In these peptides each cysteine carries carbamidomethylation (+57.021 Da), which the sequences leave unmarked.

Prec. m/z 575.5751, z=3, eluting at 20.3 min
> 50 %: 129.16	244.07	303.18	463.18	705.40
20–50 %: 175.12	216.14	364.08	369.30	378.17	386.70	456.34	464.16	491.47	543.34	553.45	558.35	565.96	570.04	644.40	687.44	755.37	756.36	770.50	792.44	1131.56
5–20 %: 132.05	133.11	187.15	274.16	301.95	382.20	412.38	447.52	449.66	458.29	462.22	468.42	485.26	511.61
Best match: EGTYHGQCSELCGAR
Confidence: secure, 99%
Close rivals: -
Calculated monoisotopic mass: 1723.7043 Da; Mass error: -0.5 ppm; Share of listed intensity explained: 36%; Bonds covered: 6 of 14; Source protein: Cytochrome c oxidase subunit 2 (Mchl_3587, B7KVJ9); Protein positions: 225-239; Species: Methylorubrum extorquens; Order not shown by the fragments: E1-G2, T3-C8, E10-L11, G13-A14
Annotated peaks:
175.12: y1+
187.15: b2+
303.18: y3+
378.17: b7-H2O++
458.29: b8-H2O++
463.18: y4+
464.16: y4+ iso1
558.35: y5-H2O+
705.40: y6+
792.44: y7+

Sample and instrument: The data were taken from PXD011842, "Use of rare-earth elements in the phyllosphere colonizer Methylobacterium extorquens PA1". The sample material stems from Methylorubrum extorquens PA1. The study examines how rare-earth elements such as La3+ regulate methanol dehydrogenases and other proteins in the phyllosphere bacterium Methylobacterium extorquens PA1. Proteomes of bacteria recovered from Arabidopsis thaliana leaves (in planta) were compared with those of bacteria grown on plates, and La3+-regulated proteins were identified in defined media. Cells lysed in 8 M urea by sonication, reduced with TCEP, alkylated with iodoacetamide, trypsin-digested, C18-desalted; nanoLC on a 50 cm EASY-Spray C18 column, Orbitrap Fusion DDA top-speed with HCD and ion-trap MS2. Recorded for this sample: strain: PA1; material: bacterial cells. The proteins had been digested by trypsin. Fragment spectra were generated by HCD and measured on Orbitrap Fusion. Fragment tolerance: 0.5 m/z.